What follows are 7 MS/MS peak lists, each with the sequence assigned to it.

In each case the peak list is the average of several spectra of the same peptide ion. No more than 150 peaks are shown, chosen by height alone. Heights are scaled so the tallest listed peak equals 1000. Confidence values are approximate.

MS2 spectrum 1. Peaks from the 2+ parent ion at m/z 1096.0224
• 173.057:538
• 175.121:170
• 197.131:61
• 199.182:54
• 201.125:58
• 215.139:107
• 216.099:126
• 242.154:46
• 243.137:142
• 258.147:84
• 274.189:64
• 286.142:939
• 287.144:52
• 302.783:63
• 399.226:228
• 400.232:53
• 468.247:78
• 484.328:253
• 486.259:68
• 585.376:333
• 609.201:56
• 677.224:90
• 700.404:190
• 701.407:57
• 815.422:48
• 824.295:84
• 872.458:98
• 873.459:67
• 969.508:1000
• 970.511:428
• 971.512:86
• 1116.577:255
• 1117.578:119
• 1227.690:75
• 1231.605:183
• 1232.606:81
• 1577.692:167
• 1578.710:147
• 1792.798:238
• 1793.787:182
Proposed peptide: (bio)-ELLSQYDFPGDDTPIVR
Confidence: 99%
Alternative assignments: none
Chemical formula: C98H147N23O32S | Calculated mass: 2190.0303 Da | Cleavages seen: 9 of 16
Peak assignments: 175.12 [y1], 274.19 [y2], 484.33 [y4], 585.38 [y5], 700.40 [y6], 872.46 [y8], 969.51 [y9], 1116.58 [y10], 1231.61 [y11], 173.06 [int. GD], 201.13 [int. LS], 216.10 [int. SQ], 701.41 [y6 13C], 873.46 [y8 13C], 970.51 [y9 13C], 971.51 [y9 13C2], 1117.58 [y10 13C], 1232.61 [y11 13C]

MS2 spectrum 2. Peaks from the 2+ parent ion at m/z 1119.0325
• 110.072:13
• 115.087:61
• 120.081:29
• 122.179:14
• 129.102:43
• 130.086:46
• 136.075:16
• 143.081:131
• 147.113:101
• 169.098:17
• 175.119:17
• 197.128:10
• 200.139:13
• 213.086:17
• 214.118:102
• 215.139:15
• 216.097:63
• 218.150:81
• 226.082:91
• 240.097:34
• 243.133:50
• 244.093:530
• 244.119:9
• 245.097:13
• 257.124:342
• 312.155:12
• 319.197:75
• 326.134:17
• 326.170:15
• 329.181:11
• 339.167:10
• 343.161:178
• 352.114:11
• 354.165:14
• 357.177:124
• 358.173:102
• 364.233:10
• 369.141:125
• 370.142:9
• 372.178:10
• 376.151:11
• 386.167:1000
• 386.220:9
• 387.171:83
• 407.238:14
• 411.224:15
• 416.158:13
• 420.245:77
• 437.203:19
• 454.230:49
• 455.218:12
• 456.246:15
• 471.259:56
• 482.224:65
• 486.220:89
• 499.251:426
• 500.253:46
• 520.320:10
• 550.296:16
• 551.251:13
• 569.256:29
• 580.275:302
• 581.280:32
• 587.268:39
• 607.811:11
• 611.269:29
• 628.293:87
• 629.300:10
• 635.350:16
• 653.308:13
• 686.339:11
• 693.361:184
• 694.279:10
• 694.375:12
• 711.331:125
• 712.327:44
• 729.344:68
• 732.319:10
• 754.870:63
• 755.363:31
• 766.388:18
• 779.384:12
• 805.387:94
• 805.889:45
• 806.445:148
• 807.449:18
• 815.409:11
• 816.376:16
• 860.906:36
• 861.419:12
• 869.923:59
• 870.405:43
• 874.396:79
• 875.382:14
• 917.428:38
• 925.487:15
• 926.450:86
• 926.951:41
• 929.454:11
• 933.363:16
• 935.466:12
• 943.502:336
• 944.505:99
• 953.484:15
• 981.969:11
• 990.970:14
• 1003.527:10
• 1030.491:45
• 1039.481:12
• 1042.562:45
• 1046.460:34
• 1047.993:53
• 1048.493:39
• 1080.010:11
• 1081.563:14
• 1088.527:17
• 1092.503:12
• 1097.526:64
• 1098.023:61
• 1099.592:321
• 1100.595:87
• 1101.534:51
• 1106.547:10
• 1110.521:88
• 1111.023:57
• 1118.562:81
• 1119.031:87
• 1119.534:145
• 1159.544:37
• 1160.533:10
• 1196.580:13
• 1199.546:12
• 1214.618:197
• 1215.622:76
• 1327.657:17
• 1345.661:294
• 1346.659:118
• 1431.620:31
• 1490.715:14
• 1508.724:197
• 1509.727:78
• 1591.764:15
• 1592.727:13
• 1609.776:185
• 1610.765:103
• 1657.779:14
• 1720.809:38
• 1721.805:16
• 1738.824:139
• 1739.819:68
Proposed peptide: (carb)-VNEIETYMDGVHLIC(cam)TTAK
Confidence: 99%
Alternative assignments: none
Chemical formula: C95H153N25O33S2 | Calculated mass: 2236.0504 Da | Cleavages seen: 18 of 18
Peak assignments: 147.11 [y1], 218.15 [y2], 319.20 [y3], 420.25 [y4], 580.28 [y5], 693.36 [y6], 806.45 [y7], 943.50 [y8], 1042.56 [y9], 1099.59 [y10], 550.30 [y10++], 1214.62 [y11], 607.81 [y11++], 1345.66 [y12], 1508.72 [y13], 754.87 [y13++], 1609.78 [y14], 805.39 [y14++], 1738.82 [y15], 926.45 [y16++], 990.97 [y17++], 1047.99 [y18++], 143.08 [b1], 257.12 [b2], 386.17 [b3], 499.25 [b4], 628.29 [b5], 729.34 [b6], 1431.62 [b12], 1657.78 [b14], 129.10 [y1-H2O], 130.09 [y1-NH3], 200.14 [y2-H2O], 925.49 [y8-H2O], 1327.66 [y12-H2O], 1490.72 [y13-H2O], 1591.76 [y14-H2O], 1720.81 [y15-H2O], 860.91 [y15-H2O++], 981.97 [y17-H2O++], 1039.48 [y18-NH3++], 240.10 [b2-NH3], 369.14 [b3-NH3], 482.22 [b4-NH3], 611.27 [b5-NH3], 711.33 [b6-H2O], 874.40 [b7-H2O], 875.38 [b7-NH3], 115.09 [a1], 358.17 [a3], 471.26 [a4], 1110.52 [prec-NH3++], 1119.03 [prec++], 215.14 [int. EI-CO], 216.10 [int. NE-CO], 226.08 [int. NE-H2O], 243.13 [int. EI], 244.09 [int. NE], 339.17 [int. NEI-H2O], 354.17 [int. EIE-H2O], 357.18 [int. NEI], 364.23 [int. HLI], 372.18 [int. EIE], 407.24 [int. GVHL], 486.22 [int. NEIE], 110.07 [immonium H], 136.08 [immonium Y], 245.10 [int. NE 13C], 370.14 [b3-NH3 13C], 387.17 [b3 13C], 500.25 [b4 13C], 581.28 [y5 13C], 629.30 [b5 13C], 694.38 [y6 13C], 712.33 [b6-H2O 13C], 755.36 [y13++ 13C], 805.89 [y14++ 13C], 807.45 [y7 13C], 861.42 [y15-H2O++ 13C], 926.95 [y16++ 13C], 944.51 [y8 13C], 1048.49 [y18++ 13C], 1100.60 [y10 13C], 1111.02 [prec-NH3++ 13C], 1119.53 [prec++ 13C], 1215.62 [y11 13C], 1346.66 [y12 13C], 1509.73 [y13 13C], 1610.77 [y14 13C], 1721.81 [y15-H2O 13C], 1739.82 [y15 13C]

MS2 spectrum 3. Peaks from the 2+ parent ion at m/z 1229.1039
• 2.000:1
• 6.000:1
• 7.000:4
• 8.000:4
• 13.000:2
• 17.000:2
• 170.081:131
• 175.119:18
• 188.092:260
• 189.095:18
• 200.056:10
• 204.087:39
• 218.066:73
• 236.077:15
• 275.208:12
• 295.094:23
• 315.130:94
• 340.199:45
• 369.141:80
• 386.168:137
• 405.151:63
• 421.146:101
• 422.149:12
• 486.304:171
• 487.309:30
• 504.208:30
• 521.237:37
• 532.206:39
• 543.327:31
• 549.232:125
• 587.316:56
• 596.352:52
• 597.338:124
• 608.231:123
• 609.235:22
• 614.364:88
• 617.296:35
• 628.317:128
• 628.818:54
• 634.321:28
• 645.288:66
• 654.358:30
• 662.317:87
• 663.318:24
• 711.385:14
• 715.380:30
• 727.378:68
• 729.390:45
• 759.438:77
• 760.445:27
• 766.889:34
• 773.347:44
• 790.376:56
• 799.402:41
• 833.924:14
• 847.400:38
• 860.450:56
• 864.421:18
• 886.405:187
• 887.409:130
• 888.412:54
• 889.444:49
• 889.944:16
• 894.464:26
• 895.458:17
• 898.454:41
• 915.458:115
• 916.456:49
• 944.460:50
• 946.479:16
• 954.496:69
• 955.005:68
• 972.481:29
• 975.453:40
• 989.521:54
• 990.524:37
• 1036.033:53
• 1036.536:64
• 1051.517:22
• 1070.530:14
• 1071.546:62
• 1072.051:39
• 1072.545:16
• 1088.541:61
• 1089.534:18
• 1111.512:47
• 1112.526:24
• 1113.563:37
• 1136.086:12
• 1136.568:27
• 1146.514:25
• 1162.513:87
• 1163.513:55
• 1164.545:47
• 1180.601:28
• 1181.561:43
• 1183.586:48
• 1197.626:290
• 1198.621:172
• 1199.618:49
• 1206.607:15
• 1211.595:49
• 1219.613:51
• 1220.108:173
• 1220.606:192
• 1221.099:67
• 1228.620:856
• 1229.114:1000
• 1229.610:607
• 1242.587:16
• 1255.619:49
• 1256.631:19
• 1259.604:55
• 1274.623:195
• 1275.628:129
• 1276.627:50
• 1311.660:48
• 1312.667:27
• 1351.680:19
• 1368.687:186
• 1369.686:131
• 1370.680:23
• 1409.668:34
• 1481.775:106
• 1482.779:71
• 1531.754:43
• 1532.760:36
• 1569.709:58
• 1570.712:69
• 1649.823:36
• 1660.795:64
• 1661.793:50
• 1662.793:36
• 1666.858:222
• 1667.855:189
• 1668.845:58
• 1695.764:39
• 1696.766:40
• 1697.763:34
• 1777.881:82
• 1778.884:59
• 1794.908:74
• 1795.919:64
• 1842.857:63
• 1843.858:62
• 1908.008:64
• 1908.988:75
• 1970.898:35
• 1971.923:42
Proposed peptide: ANEAYLQGQLGNPK(cm)GEDQPNKK
Confidence: 99%
Alternative assignments: none
Chemical formula: C104H165N31O38 | Calculated mass: 2456.1932 Da | Cleavages seen: 15 of 21
Peak assignments: 275.21 [y2], 486.30 [y4], 614.36 [y5], 729.39 [y6], 915.46 [y8], 898.45 [y16++], 1908.99 [y17], 1136.57 [y20++], 315.13 [b3], 386.17 [b4], 549.23 [b5], 662.32 [b6], 790.38 [b7], 847.40 [b8], 975.45 [b9], 1088.54 [b10], 1259.60 [b12], 597.34 [y5-NH3], 711.39 [y6-H2O], 1180.60 [y10-H2O], 1649.82 [y15-H2O], 1777.88 [y16-H2O], 889.44 [y16-H2O++], 946.48 [y17-NH3++], 369.14 [b4-NH3], 532.21 [b5-NH3], 645.29 [b6-NH3], 773.35 [b7-NH3], 1070.53 [b10-H2O], 1242.59 [b12-NH3], 521.24 [a5], 634.32 [a6], 1220.11 [prec-H2O++], 1229.11 [prec++], 340.20 [int. PNK], 487.31 [y4 13C], 663.32 [b6 13C], 889.94 [y16-H2O++ 13C], 916.46 [y8 13C], 1089.53 [b10 13C], 1220.61 [prec-H2O++ 13C], 1221.10 [prec-H2O++ 13C2], 1229.61 [prec++ 13C], 1778.88 [y16-H2O 13C]

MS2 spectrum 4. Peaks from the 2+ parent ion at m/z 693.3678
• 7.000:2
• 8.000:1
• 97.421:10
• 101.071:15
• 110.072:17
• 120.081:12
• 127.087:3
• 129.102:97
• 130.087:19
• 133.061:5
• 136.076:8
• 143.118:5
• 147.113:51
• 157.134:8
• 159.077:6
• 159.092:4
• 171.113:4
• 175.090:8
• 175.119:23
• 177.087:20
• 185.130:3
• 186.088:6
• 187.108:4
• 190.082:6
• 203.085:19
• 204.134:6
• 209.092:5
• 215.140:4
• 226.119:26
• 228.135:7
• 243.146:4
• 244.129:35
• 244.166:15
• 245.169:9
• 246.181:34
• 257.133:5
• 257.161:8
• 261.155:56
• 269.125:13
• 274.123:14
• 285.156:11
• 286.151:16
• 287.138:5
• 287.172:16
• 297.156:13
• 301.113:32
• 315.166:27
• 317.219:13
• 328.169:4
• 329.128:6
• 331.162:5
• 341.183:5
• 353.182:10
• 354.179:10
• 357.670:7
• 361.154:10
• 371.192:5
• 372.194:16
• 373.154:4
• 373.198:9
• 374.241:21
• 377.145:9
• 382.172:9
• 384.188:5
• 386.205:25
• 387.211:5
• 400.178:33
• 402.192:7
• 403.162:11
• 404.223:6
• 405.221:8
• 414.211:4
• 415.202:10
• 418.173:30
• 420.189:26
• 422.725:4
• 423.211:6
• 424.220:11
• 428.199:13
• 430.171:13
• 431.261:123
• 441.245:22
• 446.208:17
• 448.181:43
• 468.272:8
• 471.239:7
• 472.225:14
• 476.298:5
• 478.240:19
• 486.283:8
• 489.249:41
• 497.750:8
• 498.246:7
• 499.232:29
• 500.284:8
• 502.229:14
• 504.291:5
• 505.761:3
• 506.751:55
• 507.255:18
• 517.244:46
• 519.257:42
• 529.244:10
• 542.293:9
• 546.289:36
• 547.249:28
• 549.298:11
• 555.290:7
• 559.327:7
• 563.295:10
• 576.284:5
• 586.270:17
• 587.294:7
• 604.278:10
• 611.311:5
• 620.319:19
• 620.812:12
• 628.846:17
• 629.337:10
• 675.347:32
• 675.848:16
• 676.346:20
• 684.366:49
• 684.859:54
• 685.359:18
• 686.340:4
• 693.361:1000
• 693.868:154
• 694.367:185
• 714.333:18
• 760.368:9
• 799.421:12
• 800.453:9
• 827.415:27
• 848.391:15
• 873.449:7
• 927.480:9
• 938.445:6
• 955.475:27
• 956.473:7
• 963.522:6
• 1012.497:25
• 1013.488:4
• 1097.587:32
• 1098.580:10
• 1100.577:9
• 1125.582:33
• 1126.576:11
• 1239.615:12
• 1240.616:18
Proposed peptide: ERHYGALQGLNK
Confidence: 99%
Alternative assignments: none
Chemical formula: C60H96N20O18 | Calculated mass: 1384.7211 Da | Cleavages seen: 10 of 11
Peak assignments: 147.11 [y1], 261.16 [y2], 374.24 [y3], 431.26 [y4], 559.33 [y5], 800.45 [y8], 963.52 [y9], 1100.58 [y10], 628.85 [y11++], 286.15 [b2], 423.21 [b3], 586.27 [b4], 714.33 [b6], 357.67 [b6++], 827.42 [b7], 414.21 [b7++], 955.48 [b8], 478.24 [b8++], 1012.50 [b9], 506.75 [b9++], 1125.58 [b10], 563.30 [b10++], 1239.62 [b11], 620.32 [b11++], 129.10 [y1-H2O], 130.09 [y1-NH3], 243.15 [y2-H2O], 244.13 [y2-NH3], 542.29 [y5-NH3], 269.13 [b2-NH3], 938.45 [b8-NH3], 497.75 [b9-H2O++], 611.31 [b11-H2O++], 686.34 [a6], 799.42 [a7], 927.48 [a8], 1097.59 [a10], 684.37 [prec-H2O++], 684.86 [prec-NH3++], 693.36 [prec++], 285.16 [int. GLN], 101.07 [immonium Q], 110.07 [immonium H], 136.08 [immonium Y], 498.25 [b9-H2O++ 13C], 507.26 [b9++ 13C], 620.81 [b11++ 13C], 685.36 [prec-NH3++ 13C], 693.87 [prec++ 13C], 694.37 [prec++ 13C2], 956.47 [b8 13C], 1013.49 [b9 13C], 1098.58 [a10 13C], 1126.58 [b10 13C]

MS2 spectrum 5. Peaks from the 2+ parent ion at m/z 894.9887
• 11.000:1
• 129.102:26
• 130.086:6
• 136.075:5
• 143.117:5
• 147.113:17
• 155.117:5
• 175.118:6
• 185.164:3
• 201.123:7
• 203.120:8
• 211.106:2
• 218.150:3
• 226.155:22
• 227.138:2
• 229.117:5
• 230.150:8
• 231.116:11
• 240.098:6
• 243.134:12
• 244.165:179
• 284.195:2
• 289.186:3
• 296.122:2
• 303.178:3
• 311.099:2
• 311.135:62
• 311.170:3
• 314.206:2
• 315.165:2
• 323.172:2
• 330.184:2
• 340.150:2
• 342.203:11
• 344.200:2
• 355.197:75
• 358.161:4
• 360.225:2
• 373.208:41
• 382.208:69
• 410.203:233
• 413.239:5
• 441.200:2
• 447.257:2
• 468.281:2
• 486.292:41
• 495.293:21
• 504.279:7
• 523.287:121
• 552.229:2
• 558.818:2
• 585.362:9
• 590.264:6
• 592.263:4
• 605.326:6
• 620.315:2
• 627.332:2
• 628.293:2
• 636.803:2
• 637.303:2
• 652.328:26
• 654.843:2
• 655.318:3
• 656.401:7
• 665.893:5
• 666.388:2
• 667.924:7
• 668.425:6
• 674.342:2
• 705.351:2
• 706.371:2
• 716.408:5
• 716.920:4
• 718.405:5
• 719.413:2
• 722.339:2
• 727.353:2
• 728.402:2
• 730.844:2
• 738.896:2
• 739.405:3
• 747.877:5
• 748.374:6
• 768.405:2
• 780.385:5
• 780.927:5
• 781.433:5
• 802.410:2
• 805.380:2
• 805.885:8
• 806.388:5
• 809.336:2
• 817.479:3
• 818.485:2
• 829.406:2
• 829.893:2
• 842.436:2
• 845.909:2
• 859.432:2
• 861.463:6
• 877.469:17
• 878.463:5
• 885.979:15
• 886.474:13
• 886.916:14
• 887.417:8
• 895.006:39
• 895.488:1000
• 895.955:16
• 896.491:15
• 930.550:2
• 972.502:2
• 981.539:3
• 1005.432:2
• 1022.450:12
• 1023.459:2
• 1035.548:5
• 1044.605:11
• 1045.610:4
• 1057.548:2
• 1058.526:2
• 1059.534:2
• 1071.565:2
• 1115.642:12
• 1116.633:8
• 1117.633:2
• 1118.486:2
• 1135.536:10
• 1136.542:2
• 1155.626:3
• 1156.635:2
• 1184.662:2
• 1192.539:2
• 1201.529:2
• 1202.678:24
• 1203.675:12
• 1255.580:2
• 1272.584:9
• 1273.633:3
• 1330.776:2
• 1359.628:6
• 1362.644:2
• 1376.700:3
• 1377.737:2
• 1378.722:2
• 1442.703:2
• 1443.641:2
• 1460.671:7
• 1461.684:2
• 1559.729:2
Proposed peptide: EVETKSAGGIVLTGSAAAK
Confidence: 90%
Alternative assignments: none
Chemical formula: C76H133N21O28 | Calculated mass: 1787.9629 Da | Cleavages seen: 16 of 18
Peak assignments: 147.11 [y1], 218.15 [y2], 289.19 [y3], 360.23 [y4], 447.26 [y5], 504.28 [y6], 605.33 [y7], 718.41 [y8], 817.48 [y9], 930.55 [y10], 1044.61 [y12], 1115.64 [y13], 1202.68 [y14], 1330.78 [y15], 665.89 [y15++], 716.41 [y16++], 780.93 [y17++], 229.12 [b2], 358.16 [b3], 674.34 [b6], 972.50 [b10], 1071.57 [b11], 1184.66 [b12], 129.10 [y1-H2O], 130.09 [y1-NH3], 211.11 [b2-H2O], 340.15 [b3-H2O], 441.20 [b4-H2O], 727.35 [b7-H2O], 706.37 [b15-H2O++], 201.12 [a2], 885.98 [prec-H2O++], 666.39 [y15++ 13C], 716.92 [y16++ 13C], 719.41 [y8 13C], 781.43 [y17++ 13C], 818.49 [y9 13C], 886.47 [prec-H2O++ 13C], 1045.61 [y12 13C], 1116.63 [y13 13C], 1117.63 [y13 13C2], 1203.68 [y14 13C]

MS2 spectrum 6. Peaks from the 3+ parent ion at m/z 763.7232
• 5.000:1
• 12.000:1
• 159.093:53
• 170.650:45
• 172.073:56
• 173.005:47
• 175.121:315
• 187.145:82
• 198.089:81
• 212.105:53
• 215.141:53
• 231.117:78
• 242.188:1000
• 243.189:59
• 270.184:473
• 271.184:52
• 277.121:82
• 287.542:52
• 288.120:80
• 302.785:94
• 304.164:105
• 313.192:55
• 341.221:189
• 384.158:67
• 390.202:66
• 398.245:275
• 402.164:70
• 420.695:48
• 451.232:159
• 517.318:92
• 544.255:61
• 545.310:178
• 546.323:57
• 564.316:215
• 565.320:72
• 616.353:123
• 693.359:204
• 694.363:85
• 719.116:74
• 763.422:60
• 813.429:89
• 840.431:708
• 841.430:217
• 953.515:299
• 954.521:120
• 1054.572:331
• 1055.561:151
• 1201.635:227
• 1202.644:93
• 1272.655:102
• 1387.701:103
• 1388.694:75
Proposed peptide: (cam)-VIAGFAGGTADAFTLFELFER
Confidence: 99%
Alternative assignments: none
Chemical formula: C107H157N25O31 | Calculated mass: 2288.1477 Da | Cleavages seen: 16 of 20
Peak assignments: 175.12 [y1], 304.16 [y2], 451.23 [y3], 564.32 [y4], 693.36 [y5], 840.43 [y6], 953.52 [y7], 1054.57 [y8], 1201.64 [y9], 1272.66 [y10], 1387.70 [y11], 270.18 [b2], 341.22 [b3], 398.25 [b4], 545.31 [b5], 616.35 [b6], 813.43 [b9-H2O], 242.19 [a2], 517.32 [a5], 187.15 [int. TL-CO], 215.14 [int. TL], 277.12 [int. FE], 288.12 [int. TAD], 390.20 [int. LFE], 243.19 [a2 13C], 271.18 [b2 13C], 565.32 [y4 13C], 694.36 [y5 13C], 841.43 [y6 13C], 954.52 [y7 13C], 1055.56 [y8 13C], 1202.64 [y9 13C], 1388.69 [y11 13C]

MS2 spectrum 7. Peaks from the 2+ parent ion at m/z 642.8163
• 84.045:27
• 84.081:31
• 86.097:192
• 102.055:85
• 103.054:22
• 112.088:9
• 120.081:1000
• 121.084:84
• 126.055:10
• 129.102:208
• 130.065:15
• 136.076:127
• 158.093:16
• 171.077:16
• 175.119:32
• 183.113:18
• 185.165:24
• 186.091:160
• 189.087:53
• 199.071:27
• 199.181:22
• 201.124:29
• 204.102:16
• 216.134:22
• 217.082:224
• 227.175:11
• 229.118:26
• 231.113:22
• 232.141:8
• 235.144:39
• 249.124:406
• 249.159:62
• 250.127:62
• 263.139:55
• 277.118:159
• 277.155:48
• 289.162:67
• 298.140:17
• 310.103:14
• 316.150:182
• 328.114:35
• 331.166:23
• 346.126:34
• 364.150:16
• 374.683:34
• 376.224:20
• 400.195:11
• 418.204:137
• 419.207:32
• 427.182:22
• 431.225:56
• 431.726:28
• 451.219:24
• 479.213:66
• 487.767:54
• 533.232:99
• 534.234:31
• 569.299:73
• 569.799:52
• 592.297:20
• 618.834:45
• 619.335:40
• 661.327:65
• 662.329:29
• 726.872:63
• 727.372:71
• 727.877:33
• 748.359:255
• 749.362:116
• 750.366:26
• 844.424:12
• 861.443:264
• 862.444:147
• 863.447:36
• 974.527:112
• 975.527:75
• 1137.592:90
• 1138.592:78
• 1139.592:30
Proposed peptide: M(ox)YILSKDEGGR
Confidence: 99%
Alternative assignments: none
Chemical formula: C54H89N15O19S | Calculated mass: 1283.6180 Da | Cleavages seen: 10 of 10
Peak assignments: 175.12 [y1], 232.14 [y2], 289.16 [y3], 418.20 [y4], 533.23 [y5], 661.33 [y6], 331.17 [y6++], 748.36 [y7], 374.68 [y7++], 861.44 [y8], 431.23 [y8++], 974.53 [y9], 487.77 [y9++], 1137.59 [y10], 569.30 [y10++], 158.09 [y1-NH3], 400.20 [y4-H2O], 844.42 [y8-NH3], 84.05 [immonium E-H2O], 84.08 [immonium K-NH3], 86.10 [immonium L/I], 102.06 [immonium E], 112.09 [immonium R-NH3], 136.08 [immonium Y], 419.21 [y4 13C], 431.73 [y8++ 13C], 534.23 [y5 13C], 569.80 [y10++ 13C], 662.33 [y6 13C], 749.36 [y7 13C], 750.37 [y7 13C2], 862.44 [y8 13C], 863.45 [y8 13C2], 975.53 [y9 13C], 1138.59 [y10 13C], 1139.59 [y10 13C2]

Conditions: The sample material stems from Escherichia coli. Fragmentation by HCD.